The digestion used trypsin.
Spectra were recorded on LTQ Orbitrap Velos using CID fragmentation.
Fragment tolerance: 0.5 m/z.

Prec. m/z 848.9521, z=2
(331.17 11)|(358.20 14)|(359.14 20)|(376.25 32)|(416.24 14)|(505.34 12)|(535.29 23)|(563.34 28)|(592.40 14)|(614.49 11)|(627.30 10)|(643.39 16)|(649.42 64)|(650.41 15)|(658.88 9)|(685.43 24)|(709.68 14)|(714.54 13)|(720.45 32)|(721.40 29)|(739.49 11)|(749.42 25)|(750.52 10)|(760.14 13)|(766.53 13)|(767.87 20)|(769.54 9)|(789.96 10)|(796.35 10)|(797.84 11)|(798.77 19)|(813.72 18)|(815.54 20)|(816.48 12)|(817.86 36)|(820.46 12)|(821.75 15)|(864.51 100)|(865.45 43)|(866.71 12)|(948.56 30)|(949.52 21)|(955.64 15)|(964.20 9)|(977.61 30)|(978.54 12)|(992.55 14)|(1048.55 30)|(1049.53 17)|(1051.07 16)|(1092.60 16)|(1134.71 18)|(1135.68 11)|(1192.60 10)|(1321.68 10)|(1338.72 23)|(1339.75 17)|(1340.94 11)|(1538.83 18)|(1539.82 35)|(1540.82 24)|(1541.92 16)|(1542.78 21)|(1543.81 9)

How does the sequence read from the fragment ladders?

Converting the precursor at m/z 848.9521 (2+) to neutral mass gives 1695.890 Da.

Reading from the C-terminal end, the y series starts at water plus a proton (19.018):
y1 376.25: +357.23 = K(+229.16)
y2 505.34: +129.09 = E
y3 592.40: +87.06 = S
y4 649.42: +57.02 = G
y5 720.45: +71.03 = A
y7 948.56: +228.11 = maybe D + L/I, or E + V, or M + P, or N + N; order not shown
y8 1134.71: +186.15 = W
y10 1338.72: +204.01 = maybe F + G, or G + M(+15.99); order not shown
The whole peptide (MH+) lies 358.18 above the last y ion, matching E with the terminal +229.16

b-ion series, N-terminus onward, starting at 1.007 (a proton):
b1 359.14: +358.13 = E with the terminal +229.16
b2 416.24: +57.10 = G
b3 563.34: +147.10 = F
b4 749.42: +186.08 = W
b5 864.51: +115.09 = D
b6 977.61: +113.10 = L/I
b7 1048.55: +70.94 = A
b9 1192.60: +144.05 = maybe G + S; order not shown
b10 1321.68: +129.08 = E
Going from the last b ion to the whole peptide (MH+ minus water): 357.21 = K(+229.16)

It matches (+229.16)-EGFWDLAGSEK(+229.16), which is 1695.887 Da by calculation. Telling L from I takes more than these masses.

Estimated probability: 99%
Marked peaks: b5 at 864.51 | y4 at 649.42 | b5 isotope at 865.45 | y5 at 720.45 | y1 at 376.25 | b7 at 1048.55 | b6 at 977.61 | y7 at 948.56 | b3 at 563.34 | b4 at 749.42 | a3 at 535.29 | y10 at 1338.72 | y7 isotope at 949.52 | b1 at 359.14 | y6-H2O at 815.54 | y8 at 1134.71 | y10 isotope at 1339.75 | b7 isotope at 1049.53 | y4 isotope at 650.41 | b2 at 416.24 | y1-H2O at 358.20 | y3 at 592.40 | b6 isotope at 978.54 | y2 at 505.34 | y8 isotope at 1135.68 | a1 at 331.17 | b9 at 1192.60 | b4 isotope at 750.52 | b10 at 1321.68